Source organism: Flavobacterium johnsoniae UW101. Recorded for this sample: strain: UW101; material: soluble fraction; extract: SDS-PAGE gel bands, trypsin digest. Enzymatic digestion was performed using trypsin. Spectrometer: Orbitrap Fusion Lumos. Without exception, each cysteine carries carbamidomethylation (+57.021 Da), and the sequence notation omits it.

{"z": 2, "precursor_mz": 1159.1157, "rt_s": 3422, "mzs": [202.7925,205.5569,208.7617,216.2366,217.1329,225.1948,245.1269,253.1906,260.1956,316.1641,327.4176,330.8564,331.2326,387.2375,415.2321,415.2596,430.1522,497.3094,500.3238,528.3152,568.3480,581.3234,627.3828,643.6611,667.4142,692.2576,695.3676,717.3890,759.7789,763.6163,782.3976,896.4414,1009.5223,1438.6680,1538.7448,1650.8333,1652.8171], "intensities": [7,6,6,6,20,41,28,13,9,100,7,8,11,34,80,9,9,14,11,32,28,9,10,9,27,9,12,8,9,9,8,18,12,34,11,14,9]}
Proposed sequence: (+26.02)-LIPFAVLVGDQEINSNSYALK
Conf.: high
Competing matches: none found
Monoisotopic mass: 2316.2365 Da; Precursor mass error: -8.5 ppm; Intensity explained: 70%; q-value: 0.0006; Species: Flavobacterium johnsoniae; Stretches of unproven order: L1-I2, P3-F4, L7-V8, G9-E12, S17-Y18, L20-K21
Labelled peaks:
a2: 225.1948
b2: 253.1906
y2: 260.1956
internal PFA: 316.1641
y3: 331.2326
internal PFAV: 415.2321
internal GDQE: 430.1522
b4: 497.3094
internal PFAVL: 528.3152
b5: 568.3480
y5: 581.3234
internal PFAVLV: 627.3828
b6: 667.4142
y6: 695.3676
y7: 782.3976
y8: 896.4414
y9: 1009.5223
y13: 1438.6680
y15: 1650.8333